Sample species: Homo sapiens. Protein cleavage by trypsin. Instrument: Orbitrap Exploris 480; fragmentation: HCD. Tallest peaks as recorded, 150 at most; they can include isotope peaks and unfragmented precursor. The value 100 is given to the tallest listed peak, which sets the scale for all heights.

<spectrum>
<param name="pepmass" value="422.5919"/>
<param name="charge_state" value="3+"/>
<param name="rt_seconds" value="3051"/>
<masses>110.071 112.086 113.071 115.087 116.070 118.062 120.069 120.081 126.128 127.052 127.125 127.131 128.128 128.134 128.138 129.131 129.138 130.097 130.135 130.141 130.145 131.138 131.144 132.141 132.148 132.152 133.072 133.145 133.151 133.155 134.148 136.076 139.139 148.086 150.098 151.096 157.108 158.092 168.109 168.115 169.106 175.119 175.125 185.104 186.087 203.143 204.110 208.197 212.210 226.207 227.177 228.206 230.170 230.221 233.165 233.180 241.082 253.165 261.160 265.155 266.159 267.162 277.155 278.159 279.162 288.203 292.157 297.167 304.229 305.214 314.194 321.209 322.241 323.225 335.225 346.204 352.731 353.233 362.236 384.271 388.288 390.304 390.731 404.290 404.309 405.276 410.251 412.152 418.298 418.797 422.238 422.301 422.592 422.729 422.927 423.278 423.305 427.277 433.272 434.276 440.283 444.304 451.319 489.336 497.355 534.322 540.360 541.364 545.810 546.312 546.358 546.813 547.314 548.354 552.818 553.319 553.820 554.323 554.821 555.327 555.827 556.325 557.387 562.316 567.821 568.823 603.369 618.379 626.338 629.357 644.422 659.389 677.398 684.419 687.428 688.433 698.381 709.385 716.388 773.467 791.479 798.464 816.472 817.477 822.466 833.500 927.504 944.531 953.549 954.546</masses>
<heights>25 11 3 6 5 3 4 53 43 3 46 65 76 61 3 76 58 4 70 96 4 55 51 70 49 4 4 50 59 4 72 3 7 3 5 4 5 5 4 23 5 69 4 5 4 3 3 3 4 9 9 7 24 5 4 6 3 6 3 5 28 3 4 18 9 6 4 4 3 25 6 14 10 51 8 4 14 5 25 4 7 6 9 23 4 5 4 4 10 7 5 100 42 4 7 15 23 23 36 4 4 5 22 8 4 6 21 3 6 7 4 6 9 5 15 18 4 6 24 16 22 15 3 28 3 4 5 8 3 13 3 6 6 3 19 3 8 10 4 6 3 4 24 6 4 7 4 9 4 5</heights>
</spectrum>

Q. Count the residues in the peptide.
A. 7 residues in total.

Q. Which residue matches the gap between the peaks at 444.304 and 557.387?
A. The match is leucine or isoleucine (L/I): gap 113.083, residue mass 113.084.

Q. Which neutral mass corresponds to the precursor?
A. The expression (m/z − 1.00728) × 3 evaluates to 1264.754 Da.

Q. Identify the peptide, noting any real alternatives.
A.
1) (+304.21)-QEFLLRR: 0.95

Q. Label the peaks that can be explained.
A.
112.086 → imm R-NH3
120.081 → imm F
126.128 → tag reporter
127.125 → tag reporter
127.131 → tag reporter
128.128 → tag reporter
128.134 → tag reporter
128.138 → tag reporter
129.131 → tag reporter
129.138 → tag reporter
130.135 → tag reporter
130.141 → tag reporter
130.145 → tag reporter
131.138 → tag reporter
131.144 → tag reporter
132.141 → tag reporter
132.148 → tag reporter
132.152 → tag reporter
133.145 → tag reporter
133.151 → tag reporter
133.155 → tag reporter
134.148 → tag reporter
157.108 → y1-H2O
158.092 → y1-NH3
175.119 → y1
305.214 → tag ion
314.194 → y2-NH3
352.731 → y5^2
353.233 → y5^2 iso1
405.276 → a1
422.592 → p^3
422.927 → p^3 iso1
427.277 → y3-NH3
433.272 → b1
434.276 → b1 iso1
444.304 → y3
534.322 → a2
540.360 → y4-NH3
541.364 → y4-NH3 iso1
557.387 → y4
562.316 → b2
687.428 → y5-NH3
688.433 → y5-NH3 iso1
709.385 → b3
816.472 → y6-NH3
817.477 → y6-NH3 iso1
822.466 → b4
833.500 → y6

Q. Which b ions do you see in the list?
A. b1, b2, b3 and b4.

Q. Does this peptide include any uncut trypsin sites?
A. missed=1; after R6.